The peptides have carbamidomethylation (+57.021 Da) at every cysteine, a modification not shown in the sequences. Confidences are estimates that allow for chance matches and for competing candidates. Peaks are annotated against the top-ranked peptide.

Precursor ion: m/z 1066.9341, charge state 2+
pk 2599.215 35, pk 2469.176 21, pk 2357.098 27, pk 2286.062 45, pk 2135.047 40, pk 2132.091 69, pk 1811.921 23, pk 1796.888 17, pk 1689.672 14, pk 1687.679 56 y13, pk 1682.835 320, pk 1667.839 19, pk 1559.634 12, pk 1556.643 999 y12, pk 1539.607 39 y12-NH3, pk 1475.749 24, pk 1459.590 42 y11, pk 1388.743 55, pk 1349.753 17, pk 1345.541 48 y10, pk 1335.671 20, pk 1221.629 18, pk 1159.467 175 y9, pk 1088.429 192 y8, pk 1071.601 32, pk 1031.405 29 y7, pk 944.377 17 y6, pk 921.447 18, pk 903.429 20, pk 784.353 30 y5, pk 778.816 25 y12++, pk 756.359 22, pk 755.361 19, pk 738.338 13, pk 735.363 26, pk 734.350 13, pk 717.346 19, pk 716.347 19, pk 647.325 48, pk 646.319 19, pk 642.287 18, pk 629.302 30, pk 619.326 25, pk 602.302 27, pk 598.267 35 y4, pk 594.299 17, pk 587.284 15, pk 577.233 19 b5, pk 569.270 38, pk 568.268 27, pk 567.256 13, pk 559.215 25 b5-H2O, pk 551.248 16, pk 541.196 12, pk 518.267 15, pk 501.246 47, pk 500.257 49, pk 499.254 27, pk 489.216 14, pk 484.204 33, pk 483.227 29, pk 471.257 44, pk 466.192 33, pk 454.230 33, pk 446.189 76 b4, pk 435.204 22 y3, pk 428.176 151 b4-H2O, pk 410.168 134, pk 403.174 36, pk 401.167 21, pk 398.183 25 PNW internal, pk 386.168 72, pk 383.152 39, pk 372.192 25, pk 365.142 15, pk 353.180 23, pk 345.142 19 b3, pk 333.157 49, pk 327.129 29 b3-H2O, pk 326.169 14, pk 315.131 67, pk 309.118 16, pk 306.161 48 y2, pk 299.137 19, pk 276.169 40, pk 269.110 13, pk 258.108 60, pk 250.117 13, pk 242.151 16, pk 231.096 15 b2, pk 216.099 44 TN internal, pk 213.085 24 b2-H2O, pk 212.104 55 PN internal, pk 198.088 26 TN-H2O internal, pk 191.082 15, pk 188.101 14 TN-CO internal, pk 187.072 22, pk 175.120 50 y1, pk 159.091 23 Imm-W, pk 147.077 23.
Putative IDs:
  ETNTMPNWAGSCWYEMR, confident
Modifications: only the fixed ones
Molecular formula: C91H129N25O29S3
Source protein: Leucine--tRNA ligase (leuS, A0ABY3Z6D1)
Protein positions: 603-619
Organism: Streptomyces rimosus
Precursor neutral mass: 2131.854 Da

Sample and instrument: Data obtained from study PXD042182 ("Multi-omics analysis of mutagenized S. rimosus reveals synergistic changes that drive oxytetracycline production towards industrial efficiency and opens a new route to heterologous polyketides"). The sample originates from Streptomyces rimosus subsp. rimosus. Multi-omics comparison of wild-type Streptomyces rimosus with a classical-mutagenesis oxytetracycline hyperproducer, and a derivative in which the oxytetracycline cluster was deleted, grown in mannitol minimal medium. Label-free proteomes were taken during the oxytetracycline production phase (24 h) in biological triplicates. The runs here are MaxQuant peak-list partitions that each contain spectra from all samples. Experimental condition: material: cells. Proteins were cut into peptides with trypsin. Data acquired on Q Exactive HF. Peaks come from MaxQuant's processed lists, in which most multiply charged fragments are given as 1+.